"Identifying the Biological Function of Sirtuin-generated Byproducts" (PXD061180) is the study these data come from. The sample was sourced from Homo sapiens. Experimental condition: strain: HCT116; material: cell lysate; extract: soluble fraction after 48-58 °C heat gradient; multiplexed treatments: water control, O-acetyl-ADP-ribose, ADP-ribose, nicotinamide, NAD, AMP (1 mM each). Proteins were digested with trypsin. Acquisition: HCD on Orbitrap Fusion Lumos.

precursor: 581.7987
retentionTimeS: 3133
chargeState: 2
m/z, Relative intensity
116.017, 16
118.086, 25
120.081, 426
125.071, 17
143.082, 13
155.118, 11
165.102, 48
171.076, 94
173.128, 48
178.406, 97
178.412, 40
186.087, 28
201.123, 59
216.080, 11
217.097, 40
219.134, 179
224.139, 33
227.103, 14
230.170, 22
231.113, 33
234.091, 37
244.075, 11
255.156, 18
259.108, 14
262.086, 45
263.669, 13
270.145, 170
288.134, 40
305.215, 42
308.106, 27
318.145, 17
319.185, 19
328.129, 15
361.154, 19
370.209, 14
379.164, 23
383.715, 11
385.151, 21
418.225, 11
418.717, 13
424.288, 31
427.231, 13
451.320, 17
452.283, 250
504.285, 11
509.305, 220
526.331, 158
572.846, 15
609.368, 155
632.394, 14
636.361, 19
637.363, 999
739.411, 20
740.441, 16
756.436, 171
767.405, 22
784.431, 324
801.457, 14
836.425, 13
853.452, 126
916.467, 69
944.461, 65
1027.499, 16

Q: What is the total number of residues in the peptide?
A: The peptide has 7 residues.

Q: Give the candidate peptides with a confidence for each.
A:
* (tmtpro)-FGQFC(cam)TV (confidence 0.99)

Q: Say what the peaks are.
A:
ion	m/z
b3	637.363
imm F	120.081
b4	784.431
b1	452.283
b2	509.305
y2	219.134
a4	756.436
a3	609.368
a5	916.467
b5	944.461
y2-H2O	201.123
internal C(cam)T	262.086
whole tag	305.215
internal C(cam)T-CO	234.091
a1	424.288
internal GQ	186.087
internal FC(cam)	308.106
y1	118.086
y3	379.164
b4-NH3	767.405
y3-H2O	361.154
b6-H2O	1027.499
internal C(cam)T-H2O	244.075

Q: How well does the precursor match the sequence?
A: Against the calculated m/z of 581.7979, the error is +1.3 ppm.

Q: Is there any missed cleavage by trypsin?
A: Missed sites: 0.

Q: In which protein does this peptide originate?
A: Mitochondrial-processing peptidase subunit alpha (PMPCA, Q10713), residues 84 to 90.